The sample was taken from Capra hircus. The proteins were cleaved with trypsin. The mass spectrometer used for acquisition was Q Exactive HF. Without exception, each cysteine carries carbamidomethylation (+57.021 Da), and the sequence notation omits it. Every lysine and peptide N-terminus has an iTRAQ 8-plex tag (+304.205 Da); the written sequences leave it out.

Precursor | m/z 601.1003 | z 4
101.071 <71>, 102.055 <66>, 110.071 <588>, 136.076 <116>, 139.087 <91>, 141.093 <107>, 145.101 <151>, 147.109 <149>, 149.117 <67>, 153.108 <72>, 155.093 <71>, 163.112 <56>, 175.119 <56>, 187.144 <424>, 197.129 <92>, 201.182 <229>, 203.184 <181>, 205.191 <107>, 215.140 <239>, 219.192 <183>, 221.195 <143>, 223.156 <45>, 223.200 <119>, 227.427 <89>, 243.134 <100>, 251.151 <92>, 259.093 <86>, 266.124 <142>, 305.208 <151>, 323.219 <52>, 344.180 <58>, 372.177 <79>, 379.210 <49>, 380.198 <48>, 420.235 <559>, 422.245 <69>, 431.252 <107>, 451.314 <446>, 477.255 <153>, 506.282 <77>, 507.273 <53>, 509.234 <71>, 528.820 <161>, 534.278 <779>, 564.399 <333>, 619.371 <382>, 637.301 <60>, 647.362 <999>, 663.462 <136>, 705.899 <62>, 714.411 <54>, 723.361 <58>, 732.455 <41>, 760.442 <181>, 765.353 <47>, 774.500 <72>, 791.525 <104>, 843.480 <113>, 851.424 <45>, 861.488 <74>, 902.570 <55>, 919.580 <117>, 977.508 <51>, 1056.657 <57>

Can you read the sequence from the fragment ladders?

The neutral mass is 2400.372 Da for the 4+ precursor at m/z 601.1003.

From a start of water plus a proton (19.018), the y ions read from the C-terminal end:
y1 451.314: +432.296 = K(+304.21)
y2 564.399: +113.085 = L/I
y3 663.462: +99.063 = V
y4 791.525: +128.063 = Q
y5 919.580: +128.055 = Q
y6 1056.657: +137.077 = H
What is left from the last y ion to MH+: 1344.72 = an unassigned stretch

b series, read from the N-terminus, starting from a proton (1.007):
b1 420.235: +419.228 = a gap consistent with D, after taking off the terminal +304.21
b2 477.255: +57.020 = G
b3 534.278: +57.023 = G
b4 647.362: +113.084 = L/I
b5 760.442: +113.080 = L/I
b6 861.488: +101.046 = T

b 861.488 plus y 1056.657 differs from the neutral mass plus two protons by 484.24 = an unassigned stretch

Sequence with mass gaps: (419.228 Da)GGLLT(484.24 Da)HQQVLK. Mass does not tell L from I, so L stands for either.

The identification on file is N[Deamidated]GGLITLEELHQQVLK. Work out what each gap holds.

419.228: [iTRAQ8plex]-N[Deamidated], 419.232 by calculation
484.24: LEEL, 484.253 by calculation
Total: 2400.384 Da calculated, 2400.372 Da from the precursor.

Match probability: 0.99
Peak labels:
imm. Q	101.07
imm. E	102.06
imm. H	110.07
internal HQ	266.12
tag ion	305.21
internal TLE	344.18
b1	420.24
y1	451.31
b2	477.26
a3	506.28
internal EELH	509.23
y6 2+	528.82
b3	534.28
y2	564.40
b4	647.36
y3	663.46
y9-NH3 2+	705.90
y9 2+	714.41
a5	732.46
b5	760.44
y4-NH3	774.50
y4	791.53
b6-H2O	843.48
b6	861.49
y5-NH3	902.57
y5	919.58
y6	1056.66